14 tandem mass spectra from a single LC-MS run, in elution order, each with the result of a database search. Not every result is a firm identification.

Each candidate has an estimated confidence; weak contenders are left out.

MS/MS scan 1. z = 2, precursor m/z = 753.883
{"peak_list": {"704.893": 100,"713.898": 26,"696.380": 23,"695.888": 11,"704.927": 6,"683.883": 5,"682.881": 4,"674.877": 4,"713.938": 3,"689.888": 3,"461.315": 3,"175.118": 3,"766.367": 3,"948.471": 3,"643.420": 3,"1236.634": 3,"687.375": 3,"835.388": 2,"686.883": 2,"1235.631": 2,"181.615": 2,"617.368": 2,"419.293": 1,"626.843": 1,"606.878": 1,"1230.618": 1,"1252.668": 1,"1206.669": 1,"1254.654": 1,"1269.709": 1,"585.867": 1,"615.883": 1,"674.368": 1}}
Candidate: [+304.2071]-RLS[+79.9663]ASSTGSTR
Confidence: 0.85
Alternative assignments: none of these [0.15]
Mods: a TMTpro tag on the N-terminus and phosphorylation on S3
Calculated mass: 1505.7524 Da
Explained intensity: 52%
Cleavages seen: 3 of 10
Taxon: Homo sapiens
Precursor neutral mass: 1505.751 Da
Marked peaks:
ion	m/z
y1	175.118
b1	461.315
b3-H3PO4	643.420
prec-H3PO4^2	704.893
y8	766.367
y9-H3PO4	835.388
y10-H3PO4	948.471

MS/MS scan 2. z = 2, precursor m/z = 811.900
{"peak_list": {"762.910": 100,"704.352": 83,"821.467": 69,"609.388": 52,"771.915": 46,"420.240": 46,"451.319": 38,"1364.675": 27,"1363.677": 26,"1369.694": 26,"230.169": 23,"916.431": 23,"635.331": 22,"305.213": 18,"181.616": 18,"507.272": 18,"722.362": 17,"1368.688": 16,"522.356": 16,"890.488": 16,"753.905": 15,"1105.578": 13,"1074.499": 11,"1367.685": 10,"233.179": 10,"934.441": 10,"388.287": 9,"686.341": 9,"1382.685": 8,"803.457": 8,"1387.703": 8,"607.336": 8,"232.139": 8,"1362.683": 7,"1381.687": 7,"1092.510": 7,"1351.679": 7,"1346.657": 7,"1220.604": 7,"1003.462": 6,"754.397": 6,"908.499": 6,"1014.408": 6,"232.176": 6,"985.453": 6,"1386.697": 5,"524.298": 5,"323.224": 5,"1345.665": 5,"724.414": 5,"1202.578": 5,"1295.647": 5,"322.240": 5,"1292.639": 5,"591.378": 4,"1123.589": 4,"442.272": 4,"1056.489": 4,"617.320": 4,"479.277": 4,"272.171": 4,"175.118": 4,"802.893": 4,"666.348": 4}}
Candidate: [+304.2071]-DSQS[+79.9663]PDSAK[+304.2071]
Confidence: 0.99
Mods: a TMTpro tag on the N-terminus, phosphorylation on S4 and a TMTpro tag on K9
Calculated mass: 1621.7846 Da
Explained intensity: 58%
Cleavages seen: 8 of 8
Precursor neutral mass: 1621.785 Da
Marked peaks:
ion	m/z
tag ion	305.213
b1	420.240
y1	451.319
a2	479.277
b2	507.272
y2	522.356
y3-H2O	591.378
a3	607.336
y3	609.388
b3-H2O	617.320
b3	635.331
b4-H3PO4	704.352
y4	724.414
prec-H3PO4^2	762.910
prec-H2O^2	802.893
y5-H2O	803.457
y5	821.467
y6-H3PO4	890.488
b6-H3PO4	916.431
b7-H3PO4	1003.462
b6	1014.408
b8-H3PO4	1074.499
y8-H3PO4	1105.578

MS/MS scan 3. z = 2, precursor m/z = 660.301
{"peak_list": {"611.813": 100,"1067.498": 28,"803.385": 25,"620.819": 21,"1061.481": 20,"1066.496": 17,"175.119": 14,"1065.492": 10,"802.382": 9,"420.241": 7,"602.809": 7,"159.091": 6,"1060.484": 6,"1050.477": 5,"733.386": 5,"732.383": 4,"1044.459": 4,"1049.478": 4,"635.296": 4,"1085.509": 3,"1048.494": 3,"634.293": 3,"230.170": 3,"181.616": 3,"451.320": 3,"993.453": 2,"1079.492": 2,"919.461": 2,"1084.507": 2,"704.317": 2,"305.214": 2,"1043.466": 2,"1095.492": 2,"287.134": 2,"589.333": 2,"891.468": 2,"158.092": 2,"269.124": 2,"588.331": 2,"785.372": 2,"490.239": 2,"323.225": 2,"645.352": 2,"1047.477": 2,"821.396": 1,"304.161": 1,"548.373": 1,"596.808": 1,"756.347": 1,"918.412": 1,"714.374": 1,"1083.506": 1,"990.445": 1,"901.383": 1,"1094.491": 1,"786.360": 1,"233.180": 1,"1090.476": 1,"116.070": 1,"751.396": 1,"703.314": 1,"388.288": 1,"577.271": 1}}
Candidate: [+304.2071]-DVS[+79.9663]GSWER
Confidence: 0.90
Mods: a TMTpro tag on the N-terminus and phosphorylation on S3
Calculated mass: 1318.5879 Da
Explained intensity: 16%
Cleavages seen: 6 of 7
Taxon: Homo sapiens
Precursor neutral mass: 1318.587 Da
Marked peaks:
ion	m/z
y1-NH3	158.092
imm(W)	159.091
y1	175.119
y2-NH3	287.134
y2	304.161
tag ion	305.214
b1	420.241
y3	490.239
y4	577.271
b3-H3PO4	588.331
y5	634.293
b4-H3PO4	645.352
y6-H3PO4	703.314
b5-H3PO4	732.383
y7-H3PO4	802.382

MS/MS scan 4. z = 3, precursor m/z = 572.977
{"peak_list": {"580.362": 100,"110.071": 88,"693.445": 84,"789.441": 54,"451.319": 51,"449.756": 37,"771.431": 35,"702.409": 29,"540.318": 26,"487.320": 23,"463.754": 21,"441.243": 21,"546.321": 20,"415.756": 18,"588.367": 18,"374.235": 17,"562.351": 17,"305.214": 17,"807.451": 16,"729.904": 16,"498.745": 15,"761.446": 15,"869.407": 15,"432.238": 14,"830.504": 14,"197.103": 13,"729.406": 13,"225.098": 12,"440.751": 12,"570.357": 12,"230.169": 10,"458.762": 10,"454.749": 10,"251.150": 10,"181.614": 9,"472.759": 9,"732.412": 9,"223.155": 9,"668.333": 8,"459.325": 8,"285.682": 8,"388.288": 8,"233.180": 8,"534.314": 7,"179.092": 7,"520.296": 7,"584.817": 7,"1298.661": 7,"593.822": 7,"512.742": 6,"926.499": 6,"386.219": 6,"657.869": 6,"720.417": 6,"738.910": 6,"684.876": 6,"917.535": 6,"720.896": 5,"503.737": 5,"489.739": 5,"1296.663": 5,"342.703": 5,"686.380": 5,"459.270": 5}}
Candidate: [+304.2071]-S[+79.9663]LTNSHLEK[+304.2071]
Confidence: 0.99
Mods: a TMTpro tag on the N-terminus, phosphorylation on S1 and a TMTpro tag on K9
Calculated mass: 1715.9104 Da
Explained intensity: 62%
Cleavages seen: 5 of 8
Taxon: Homo sapiens
Precursor neutral mass: 1715.909 Da
Marked peaks:
ion	m/z
imm(H)	110.071
SH-CO internal	197.103
HL-CO internal	223.155
SH internal	225.098
HL internal	251.150
tag ion	305.214
y4^2	415.756
y1	451.319
y5^2	459.270
b6-H3PO4^2	463.754
b2-H3PO4	487.320
b6-H2O^2	503.737
b6^2	512.742
b7-H3PO4^2	520.296
prec-H3PO4^3	540.318
y2-H2O	562.351
y2	580.362
b8-H3PO4^2	584.817
b3-H3PO4	588.367
b3-H2O	668.333
y3	693.445
b4-H3PO4	702.409
b5-H3PO4	789.441
y4	830.504
b5-H2O	869.407
y5	917.535
b6-H3PO4	926.499

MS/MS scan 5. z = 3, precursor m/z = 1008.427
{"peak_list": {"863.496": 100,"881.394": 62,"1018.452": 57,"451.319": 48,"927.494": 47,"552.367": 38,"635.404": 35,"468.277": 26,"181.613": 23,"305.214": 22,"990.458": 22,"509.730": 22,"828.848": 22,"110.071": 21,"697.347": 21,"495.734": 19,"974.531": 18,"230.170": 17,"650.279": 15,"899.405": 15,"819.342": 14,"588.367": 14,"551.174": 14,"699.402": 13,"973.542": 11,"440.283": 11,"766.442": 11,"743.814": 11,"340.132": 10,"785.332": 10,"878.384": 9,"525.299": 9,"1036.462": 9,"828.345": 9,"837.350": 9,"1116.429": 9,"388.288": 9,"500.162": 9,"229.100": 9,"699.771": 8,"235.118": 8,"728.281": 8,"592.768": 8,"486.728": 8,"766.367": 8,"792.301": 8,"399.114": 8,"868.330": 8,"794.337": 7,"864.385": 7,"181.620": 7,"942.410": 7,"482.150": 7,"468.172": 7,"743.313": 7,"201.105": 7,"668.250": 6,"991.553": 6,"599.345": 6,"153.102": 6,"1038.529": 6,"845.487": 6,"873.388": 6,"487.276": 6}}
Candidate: [+304.2071]-YGGDS[+79.9663]DHPS[+79.9663]DGETSVQPMM[+15.9949]TK[+304.2071]
Confidence: 0.85
Alternative assignments: [+304.2071]-YGGDS[+79.9663]DHPSDGETS[+79.9663]VQPMM[+15.9949]TK[+304.2071] [0.05]
The doubt is over which residue is modified.
Mods: a TMTpro tag on the N-terminus, phosphorylation on S5, phosphorylation on S9, oxidation on M19 and a TMTpro tag on K21
Calculated mass: 3022.2624 Da
Explained intensity: 57%
Cleavages seen: 8 of 20
Taxon: Homo sapiens
Precursor neutral mass: 3022.259 Da
Marked peaks (top candidate):
ion	m/z
imm(H)	110.071
tag ion	305.214
a1	440.283
y1	451.319
b1	468.277
b7-H3PO4^2	509.730
b2	525.299
y2	552.367
y3-CH4SO	635.404
b4	697.347
y3	699.402
b5-H3PO4	766.367
y4-CH4SO	766.442
b12-H3PO4^2	792.301
y5-CH4SO	863.496
b6-H3PO4	881.394
y5	927.494
y6-CH4SO	991.553
b7-H3PO4	1018.452
y6-NH3	1038.529
b7	1116.429

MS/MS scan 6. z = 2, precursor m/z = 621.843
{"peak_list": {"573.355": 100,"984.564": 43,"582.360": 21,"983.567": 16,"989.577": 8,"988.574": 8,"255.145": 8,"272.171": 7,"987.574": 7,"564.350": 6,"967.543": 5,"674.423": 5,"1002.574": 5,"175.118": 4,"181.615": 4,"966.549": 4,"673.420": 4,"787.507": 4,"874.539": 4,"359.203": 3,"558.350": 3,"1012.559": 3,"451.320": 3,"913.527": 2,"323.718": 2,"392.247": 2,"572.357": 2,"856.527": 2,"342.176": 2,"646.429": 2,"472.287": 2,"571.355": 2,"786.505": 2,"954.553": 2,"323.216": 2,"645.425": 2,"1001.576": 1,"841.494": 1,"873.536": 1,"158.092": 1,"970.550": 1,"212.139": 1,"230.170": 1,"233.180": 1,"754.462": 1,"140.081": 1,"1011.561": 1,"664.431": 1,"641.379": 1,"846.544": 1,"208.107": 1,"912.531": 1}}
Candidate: [+304.2071]-SLS[+79.9663]VLSPR
Confidence: 0.85
Alternative assignments: [+304.2071]-S[+79.9663]LSVLSPR [0.05]
The doubt is over which residue is modified.
Mods: a TMTpro tag on the N-terminus and phosphorylation on S3
Calculated mass: 1241.6705 Da
Explained intensity: 12%
Cleavages seen: 6 of 7
Taxon: Homo sapiens
Precursor neutral mass: 1241.671 Da
Marked peaks (top candidate):
ion	m/z
y1-NH3	158.092
y1	175.118
y2-NH3	255.145
y2	272.171
y3-NH3	342.176
y3	359.203
b1	392.247
y4	472.287
y5	571.355
b4-H3PO4	673.420
b5-H3PO4	786.505
b6-H3PO4	873.536

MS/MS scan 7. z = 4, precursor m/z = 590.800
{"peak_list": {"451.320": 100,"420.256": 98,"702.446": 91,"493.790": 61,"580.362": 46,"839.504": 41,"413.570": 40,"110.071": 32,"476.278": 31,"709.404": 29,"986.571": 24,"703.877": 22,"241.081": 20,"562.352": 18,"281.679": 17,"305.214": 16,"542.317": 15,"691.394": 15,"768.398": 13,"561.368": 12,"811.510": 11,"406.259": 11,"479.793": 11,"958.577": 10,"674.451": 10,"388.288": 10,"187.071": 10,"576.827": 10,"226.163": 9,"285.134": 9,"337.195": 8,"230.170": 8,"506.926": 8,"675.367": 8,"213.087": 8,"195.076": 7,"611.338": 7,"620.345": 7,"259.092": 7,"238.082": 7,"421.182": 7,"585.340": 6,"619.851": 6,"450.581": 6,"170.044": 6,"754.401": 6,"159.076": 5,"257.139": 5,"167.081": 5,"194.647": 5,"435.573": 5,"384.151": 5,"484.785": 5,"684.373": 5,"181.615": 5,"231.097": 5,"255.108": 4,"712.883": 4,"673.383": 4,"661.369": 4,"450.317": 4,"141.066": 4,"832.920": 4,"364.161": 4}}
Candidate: [+304.2071]-GNLLHFPS[+79.9663]SQGEEEK[+304.2071]
Confidence: 0.75
Alternative assignments: [+304.2071]-GNLLHFPSS[+79.9663]QGEEEK[+304.2071] [0.20]
The doubt is over which residue is modified.
Taxon: Homo sapiens
Precursor neutral mass: 2359.171 Da
Marked peaks (top candidate):
ion	m/z
imm(H)	110.071
GE-CO internal	159.076
GE internal	187.071
y1^2	226.163
EE-CO internal	231.097
EE-H2O internal	241.081
HF-CO internal	257.139
EE internal	259.092
y2-H2O^2	281.679
HF internal	285.134
tag ion	305.214
b5^2	420.256
y1	451.320
b2	476.278
b6-H2O^2	484.785
b6^2	493.790
b7^2	542.317
a3	561.368
y2-H2O	562.352
b8-H3PO4^2	576.827
y2	580.362
b9-H3PO4^2	620.345
a4	674.451
b10-H3PO4^2	684.373
y3-H2O	691.394
b4	702.446
y3	709.404
b11-H3PO4^2	712.883
a5	811.510
b5	839.504
a6	958.577
b6	986.571

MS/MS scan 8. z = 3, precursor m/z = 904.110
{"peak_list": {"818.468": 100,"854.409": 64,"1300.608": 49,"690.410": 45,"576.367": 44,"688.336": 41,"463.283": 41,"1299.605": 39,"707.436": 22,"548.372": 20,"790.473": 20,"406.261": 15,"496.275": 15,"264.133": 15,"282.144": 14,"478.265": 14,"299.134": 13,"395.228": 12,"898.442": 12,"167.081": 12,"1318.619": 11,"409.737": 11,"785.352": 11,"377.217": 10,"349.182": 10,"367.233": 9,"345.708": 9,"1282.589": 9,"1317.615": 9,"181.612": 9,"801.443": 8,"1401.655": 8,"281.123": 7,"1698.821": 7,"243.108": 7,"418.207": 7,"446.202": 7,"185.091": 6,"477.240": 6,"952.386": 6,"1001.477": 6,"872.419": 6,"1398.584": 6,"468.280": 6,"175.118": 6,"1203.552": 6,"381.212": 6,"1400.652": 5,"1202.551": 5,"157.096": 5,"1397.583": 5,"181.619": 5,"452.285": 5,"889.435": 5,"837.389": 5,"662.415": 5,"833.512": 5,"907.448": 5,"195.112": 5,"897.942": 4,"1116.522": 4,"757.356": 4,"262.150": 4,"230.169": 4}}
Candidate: [+304.2071]-TGINQPPSLTPSNFPS[+79.9663]PNQSSR
Confidence: 0.99
Mods: a TMTpro tag on the N-terminus and phosphorylation on S16
Calculated mass: 2709.3084 Da
Explained intensity: 77%
Cleavages seen: 12 of 21
Taxon: Homo sapiens
Precursor neutral mass: 2709.308 Da
Marked peaks:
ion	m/z
PS-CO internal	157.096
PS-H2O internal	167.081
y1	175.118
PS internal	185.091
PP internal	195.112
NQ internal	243.108
y2	262.150
PPS-H2O internal	264.133
PSN-H2O internal	281.123
PPS internal	282.144
PSN internal	299.134
y3	349.182
PPSL internal	395.228
b1	406.261
PSNF internal	446.202
b2	463.283
y4	477.240
PPSLT internal	496.275
a3	548.372
b3	576.367
a4	662.415
y6	688.336
b4	690.410
y7-H3PO4	757.356
a5	790.473
b5-NH3	801.443
b5	818.468
y8-H3PO4	854.409
y17-H3PO4^2	897.942
y8	952.386
y9-H3PO4	1001.477
y11-H3PO4	1202.551
y11-H3PO4+i	1203.552
y12-H3PO4	1299.605
y12-H3PO4+i	1300.608
y12	1397.583
y12+i	1398.584
y13-H3PO4	1400.652
y13-H3PO4+i	1401.655

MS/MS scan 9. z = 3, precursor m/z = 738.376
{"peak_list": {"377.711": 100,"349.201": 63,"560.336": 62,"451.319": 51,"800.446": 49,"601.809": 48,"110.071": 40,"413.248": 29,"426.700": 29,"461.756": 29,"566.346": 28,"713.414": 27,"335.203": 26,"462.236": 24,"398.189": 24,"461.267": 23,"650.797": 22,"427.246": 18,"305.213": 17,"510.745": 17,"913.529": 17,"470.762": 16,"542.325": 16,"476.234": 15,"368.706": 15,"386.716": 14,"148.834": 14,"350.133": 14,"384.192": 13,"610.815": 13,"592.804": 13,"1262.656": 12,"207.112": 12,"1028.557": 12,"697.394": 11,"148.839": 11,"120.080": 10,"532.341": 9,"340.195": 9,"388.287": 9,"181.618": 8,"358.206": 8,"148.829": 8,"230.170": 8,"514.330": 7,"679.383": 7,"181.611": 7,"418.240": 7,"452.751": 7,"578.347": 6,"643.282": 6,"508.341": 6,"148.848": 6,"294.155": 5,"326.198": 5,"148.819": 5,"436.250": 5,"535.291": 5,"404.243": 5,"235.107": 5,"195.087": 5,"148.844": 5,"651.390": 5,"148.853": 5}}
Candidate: [+304.2071]-S[+79.9663]SVHGVSFDISFDK[+304.2071]
Confidence: 0.70
Alternative assignments: [+304.2071]-SS[+79.9663]VHGVSFDISFDK[+304.2071] [0.25]
The doubt is over which residue is modified.
Taxon: Homo sapiens
Precursor neutral mass: 2212.106 Da
Marked peaks (top candidate):
ion	m/z
imm(H)	110.071
imm(F)	120.080
HG internal	195.087
SF-CO internal	207.112
SF internal	235.107
VHG internal	294.155
tag ion	305.213
b4-H3PO4^2	349.201
SFD internal	350.133
b5-H3PO4^2	377.711
b4^2	398.189
b5^2	426.700
b6-H3PO4^2	427.246
y1	451.319
b2-H3PO4	461.267
b7-H3PO4^2	470.762
b6^2	476.234
b7-H2O^2	510.745
b3-H3PO4	560.336
y2	566.346
b9-H3PO4^2	601.809
b9^2	650.797
b4-H3PO4	697.394
y3	713.414
y4	800.446
y5	913.529
y6	1028.557
y8	1262.656

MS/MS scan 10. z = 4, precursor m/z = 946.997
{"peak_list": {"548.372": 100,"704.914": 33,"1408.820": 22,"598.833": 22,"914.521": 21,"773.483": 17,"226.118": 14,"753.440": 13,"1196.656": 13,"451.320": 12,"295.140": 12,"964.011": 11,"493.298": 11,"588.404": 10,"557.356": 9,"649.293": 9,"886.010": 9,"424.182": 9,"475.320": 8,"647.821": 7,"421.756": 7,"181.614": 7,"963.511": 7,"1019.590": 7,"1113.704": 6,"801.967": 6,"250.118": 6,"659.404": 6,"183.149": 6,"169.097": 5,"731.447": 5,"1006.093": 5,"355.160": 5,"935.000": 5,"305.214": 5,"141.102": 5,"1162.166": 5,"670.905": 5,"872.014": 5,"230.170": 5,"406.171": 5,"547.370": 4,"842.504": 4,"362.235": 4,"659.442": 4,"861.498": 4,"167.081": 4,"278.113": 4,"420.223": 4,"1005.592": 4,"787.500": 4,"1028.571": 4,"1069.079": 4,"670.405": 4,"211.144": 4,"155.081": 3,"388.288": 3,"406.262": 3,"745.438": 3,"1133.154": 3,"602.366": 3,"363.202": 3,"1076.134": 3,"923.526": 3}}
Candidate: [+304.2071]-GLLAQGLRPES[+79.9663]PPPAGPLLNGAPAGES[+79.9663]PQPK[+304.2071]
Confidence: 0.99
Mods: a TMTpro tag on the N-terminus, phosphorylation on S11, phosphorylation on S27 and a TMTpro tag on K31
Calculated mass: 3783.9611 Da
Explained intensity: 78%
Cleavages seen: 13 of 30
Taxon: Homo sapiens
Precursor neutral mass: 3783.959 Da
Marked peaks:
ion	m/z
PA-CO internal	141.102
GP internal	155.081
PA internal	169.097
PL-CO internal	183.149
PL internal	211.144
PQ internal	226.118
tag ion	305.214
PAGE internal	355.160
b1	362.235
PPPA internal	363.202
PPPAG internal	420.223
y5-H3PO4^2	421.756
y1	451.320
b2	475.320
y2	548.372
b8^2	557.356
b3	588.404
y9-H3PO4^2	598.833
y9^2	647.821
y3-NH3	659.404
b4	659.442
b10^2	670.405
b10^2+i	670.905
b11-H3PO4^2	704.914
b12-H3PO4^2	753.440
y4	773.483
b5	787.500
b13-H3PO4^2	801.967
y5-H3PO4	842.504
b15-H3PO4^2	886.010
b16-H3PO4^2	914.521
b15^2	935.000
b16^2	963.511
b16^2+i	964.011
b18-H3PO4^2	1019.590
y7-H3PO4	1028.571
b19-H3PO4^2	1076.134
b8	1113.704
b20-H3PO4^2	1133.154
y9-H3PO4	1196.656
b11-H3PO4	1408.820

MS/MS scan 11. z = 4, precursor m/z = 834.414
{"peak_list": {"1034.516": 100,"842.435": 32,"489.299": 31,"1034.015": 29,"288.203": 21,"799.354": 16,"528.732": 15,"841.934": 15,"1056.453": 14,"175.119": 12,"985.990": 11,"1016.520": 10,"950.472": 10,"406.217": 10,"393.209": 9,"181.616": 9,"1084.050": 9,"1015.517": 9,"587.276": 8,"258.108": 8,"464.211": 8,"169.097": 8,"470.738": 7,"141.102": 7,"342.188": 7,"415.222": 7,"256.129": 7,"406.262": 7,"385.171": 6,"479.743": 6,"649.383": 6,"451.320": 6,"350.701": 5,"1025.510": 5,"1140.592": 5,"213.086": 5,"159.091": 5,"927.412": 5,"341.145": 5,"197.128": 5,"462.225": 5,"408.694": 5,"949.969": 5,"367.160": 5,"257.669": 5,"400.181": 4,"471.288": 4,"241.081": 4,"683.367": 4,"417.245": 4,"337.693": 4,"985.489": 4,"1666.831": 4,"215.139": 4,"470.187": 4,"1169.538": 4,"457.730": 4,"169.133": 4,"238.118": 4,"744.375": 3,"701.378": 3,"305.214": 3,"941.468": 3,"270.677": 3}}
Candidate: [+304.2071]-TT[+79.9663]PDQELVPASEPVWERPWSVEEIR
Confidence: 0.99
Mods: a TMTpro tag on the N-terminus and phosphorylation on T2
Calculated mass: 3333.6243 Da
Explained intensity: 41%
Cleavages seen: 14 of 24
Taxon: Homo sapiens
Precursor neutral mass: 3333.627 Da
Marked peaks:
ion	m/z
imm(W)	159.091
y1	175.119
PAS-H2O internal	238.118
PAS internal	256.129
y2	288.203
tag ion	305.214
PDQ internal	341.145
PASE internal	385.171
b1	406.262
y3	417.245
PDQE internal	470.187
b2-H3PO4	489.299
b2	587.276
b4-H3PO4	701.378
b4	799.354
y13^2	841.934
b5	927.412
y15^2	949.969
y15^2+i	950.472
y16^2	985.489
y8	1015.517
y8+i	1016.520
y17-NH3^2	1025.510
y17^2	1034.015
b6	1056.453
b7	1169.538

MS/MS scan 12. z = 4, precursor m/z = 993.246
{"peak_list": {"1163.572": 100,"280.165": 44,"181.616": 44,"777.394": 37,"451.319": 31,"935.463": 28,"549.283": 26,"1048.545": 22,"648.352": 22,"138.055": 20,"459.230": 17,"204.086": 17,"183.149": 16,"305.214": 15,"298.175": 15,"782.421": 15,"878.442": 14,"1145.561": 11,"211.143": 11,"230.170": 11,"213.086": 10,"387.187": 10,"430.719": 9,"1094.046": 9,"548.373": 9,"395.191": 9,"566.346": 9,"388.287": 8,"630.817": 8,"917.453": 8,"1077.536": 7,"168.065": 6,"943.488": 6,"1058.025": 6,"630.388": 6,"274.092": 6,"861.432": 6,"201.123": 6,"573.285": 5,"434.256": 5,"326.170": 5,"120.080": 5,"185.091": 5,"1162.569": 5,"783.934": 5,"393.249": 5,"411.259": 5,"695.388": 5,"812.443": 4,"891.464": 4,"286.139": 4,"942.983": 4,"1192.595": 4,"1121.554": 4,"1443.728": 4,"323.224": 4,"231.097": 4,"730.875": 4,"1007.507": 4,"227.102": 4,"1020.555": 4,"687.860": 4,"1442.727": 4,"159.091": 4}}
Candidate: [+304.2071]-EDVETGLDPLSLLATEC[+57.0215]TGGK[+304.2071]T[+79.9663]PDSEDK[+304.2071]
Confidence: 0.98
Mods: a TMTpro tag on the N-terminus, carbamidomethylation on C17, a TMTpro tag on K21, phosphorylation on T22 and a TMTpro tag on K28
Calculated mass: 3968.9635 Da
Explained intensity: 70%
Cleavages seen: 13 of 27
Taxon: Homo sapiens
Precursor neutral mass: 3968.955 Da
Marked peaks:
ion	m/z
PL-CO internal	183.149
DP-CO internal	185.091
LS internal	201.123
PL internal	211.143
DP internal	213.086
ET internal	231.097
PLS-H2O internal	280.165
GLD internal	286.139
PLS internal	298.175
tag ion	305.214
LDP internal	326.170
VETG internal	387.187
PLSL internal	411.259
b1	434.256
y1	451.319
b2	549.283
y2	566.346
b3	648.352
y3	695.388
b4	777.394
y4	782.421
y9-H3PO4^2	783.934
y10-H3PO4^2	812.443
y10^2	861.432
b5	878.442
b6-H2O	917.453
b6	935.463
y12-H3PO4^2	942.983
y12-H3PO4^2+i	943.488
y13-H3PO4^2	1007.507
a7	1020.555
b7	1048.545
y14-H3PO4^2	1058.025
y7-H3PO4	1077.536
b8-H2O	1145.561
b8	1163.572
b11-H2O	1442.727
b11-H2O+i	1443.728

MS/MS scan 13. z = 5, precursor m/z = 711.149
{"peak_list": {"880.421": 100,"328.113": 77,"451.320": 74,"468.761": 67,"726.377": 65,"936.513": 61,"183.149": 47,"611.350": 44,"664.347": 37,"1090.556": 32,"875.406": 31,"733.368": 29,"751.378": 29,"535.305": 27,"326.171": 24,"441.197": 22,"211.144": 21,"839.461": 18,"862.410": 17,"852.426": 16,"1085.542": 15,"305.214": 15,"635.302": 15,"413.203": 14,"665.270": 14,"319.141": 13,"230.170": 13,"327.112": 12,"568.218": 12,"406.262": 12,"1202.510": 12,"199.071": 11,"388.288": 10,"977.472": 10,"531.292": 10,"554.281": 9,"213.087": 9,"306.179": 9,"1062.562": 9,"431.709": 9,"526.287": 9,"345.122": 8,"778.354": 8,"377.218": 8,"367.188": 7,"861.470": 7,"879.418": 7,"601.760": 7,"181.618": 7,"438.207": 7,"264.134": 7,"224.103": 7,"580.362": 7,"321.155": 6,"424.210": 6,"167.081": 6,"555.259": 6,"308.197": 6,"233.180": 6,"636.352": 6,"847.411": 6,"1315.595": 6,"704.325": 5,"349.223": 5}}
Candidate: [+304.2071]-TEESEPLPSC[+57.0215]PGS[+79.9663]PPLPDDLLPLDC[+57.0215]K[+304.2071]
Confidence: 0.60
Alternative assignments: [+304.2071]-TEESEPLPS[+79.9663]C[+57.0215]PGSPPLPDDLLPLDC[+57.0215]K[+304.2071] [0.30]
The doubt is over which residue is modified.
Taxon: Homo sapiens
Precursor neutral mass: 3550.709 Da
Marked peaks (top candidate):
ion	m/z
PL-CO internal	183.149
PL internal	211.144
PD internal	213.087
tag ion	305.214
y2^2	306.179
PLP internal	308.197
LPD internal	326.171
PSC[+57.0215]-H2O internal	327.112
PDD internal	328.113
PSC[+57.0215] internal	345.122
b1	406.262
LPDD internal	441.197
y1	451.320
y5^2	468.761
b2	535.305
PDDLL internal	554.281
PLPSC[+57.0215] internal	555.259
y2	611.350
PPLPDD internal	635.302
a3	636.352
b3	664.347
y3	726.377
b4-H2O	733.368
b4	751.378
y4	839.461
a5	852.426
b5-H2O	862.410
b5	880.421
y5	936.513
b6	977.472
a7	1062.562
b7	1090.556

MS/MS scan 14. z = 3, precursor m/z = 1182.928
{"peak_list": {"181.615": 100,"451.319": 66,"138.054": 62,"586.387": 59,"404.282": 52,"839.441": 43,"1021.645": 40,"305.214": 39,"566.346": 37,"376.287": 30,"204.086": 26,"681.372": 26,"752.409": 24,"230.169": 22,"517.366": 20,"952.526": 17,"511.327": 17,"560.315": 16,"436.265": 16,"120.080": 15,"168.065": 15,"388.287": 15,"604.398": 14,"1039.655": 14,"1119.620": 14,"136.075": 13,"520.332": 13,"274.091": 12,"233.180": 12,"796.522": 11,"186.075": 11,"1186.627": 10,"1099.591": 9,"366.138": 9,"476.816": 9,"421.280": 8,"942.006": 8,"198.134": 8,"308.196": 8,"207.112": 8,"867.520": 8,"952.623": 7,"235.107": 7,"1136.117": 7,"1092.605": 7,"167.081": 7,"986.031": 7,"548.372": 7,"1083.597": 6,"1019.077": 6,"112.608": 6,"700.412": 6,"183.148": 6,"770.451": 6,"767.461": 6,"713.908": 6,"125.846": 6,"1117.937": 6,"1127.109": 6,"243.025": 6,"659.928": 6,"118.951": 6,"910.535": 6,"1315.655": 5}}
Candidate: [+304.2071]-VLS[+79.9663]PLRS[+79.9663]PPLIGSESAYESFLSADDK[+304.2071]
Confidence: 0.98
Mods: a TMTpro tag on the N-terminus, phosphorylation on S3, phosphorylation on S7 and a TMTpro tag on K26
Calculated mass: 3545.7593 Da
Explained intensity: 52%
Cleavages seen: 10 of 25
Taxon: Homo sapiens
Precursor neutral mass: 3545.762 Da
Marked peaks:
ion	m/z
imm(F)	120.080
imm(Y)	136.075
AY-CO internal	207.112
AY internal	235.107
tag ion	305.214
PPL internal	308.196
a1	376.287
b1	404.282
PPLI internal	421.280
y1	451.319
b6-H3PO4^2	476.816
b2	517.366
b7-H3PO4^2	560.315
y2	566.346
b3-H3PO4	586.387
y3	681.372
b10-H3PO4^2	713.908
y4	752.409
b11-H3PO4^2	770.451
b5-H3PO4	796.522
y5	839.441
y6	952.526
b6-H3PO4	952.623
b16-H3PO4^2	986.031
y7	1099.591
b7-H3PO4	1119.620
y8	1186.627

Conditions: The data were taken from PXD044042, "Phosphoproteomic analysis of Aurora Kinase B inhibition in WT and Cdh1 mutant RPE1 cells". The sample under study is from Homo sapiens. Sample conditions: strain: RPE1; material: cells; tmt mix: wild type and Cdh1 mutant, barasertib and untreated. Digestion enzyme: trypsin. The spectra come from Orbitrap Eclipse, and fragmentation was by HCD.